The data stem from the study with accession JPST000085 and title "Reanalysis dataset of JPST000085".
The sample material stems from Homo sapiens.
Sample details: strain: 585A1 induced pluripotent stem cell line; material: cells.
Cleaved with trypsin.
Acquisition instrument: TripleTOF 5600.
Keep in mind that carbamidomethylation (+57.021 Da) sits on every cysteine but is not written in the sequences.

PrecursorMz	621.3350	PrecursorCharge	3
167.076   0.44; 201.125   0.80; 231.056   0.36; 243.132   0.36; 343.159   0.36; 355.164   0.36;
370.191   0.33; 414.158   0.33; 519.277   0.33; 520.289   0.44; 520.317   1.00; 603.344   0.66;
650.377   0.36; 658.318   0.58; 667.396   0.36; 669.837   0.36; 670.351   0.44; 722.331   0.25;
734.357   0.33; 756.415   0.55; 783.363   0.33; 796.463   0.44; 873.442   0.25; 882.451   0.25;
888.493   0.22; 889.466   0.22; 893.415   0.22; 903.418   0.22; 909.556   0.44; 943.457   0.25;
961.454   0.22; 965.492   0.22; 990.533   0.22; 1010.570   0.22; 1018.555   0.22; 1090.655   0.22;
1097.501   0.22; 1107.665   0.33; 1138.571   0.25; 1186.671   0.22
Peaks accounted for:
* 520.317 = y4
* 796.463 = y6 +YI
* 909.556 = y7 +I
* 1107.665 = y9 +PT
* 658.318 = b6
* 1186.671 = y10-H2O
* 650.377 = y11-H2O 2+
Peptide matches:
* QMGDLLPPTIYIPYLK (0.90)
Mods: none | Monoisotopic mass: 1861.0059 Da | Intensity explained: 24% | Bond coverage: 5 of 15 | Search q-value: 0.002 | Protein match: Nuclear pore complex protein Nup205 (NUP205, Q92621) | Residues: 500-515 | Taxon: Homo sapiens | Precursor neutral mass: 1860.983 Da | Residues the ladder does not order: Q1-L6, P8-T9, Y11-I12, P13-K16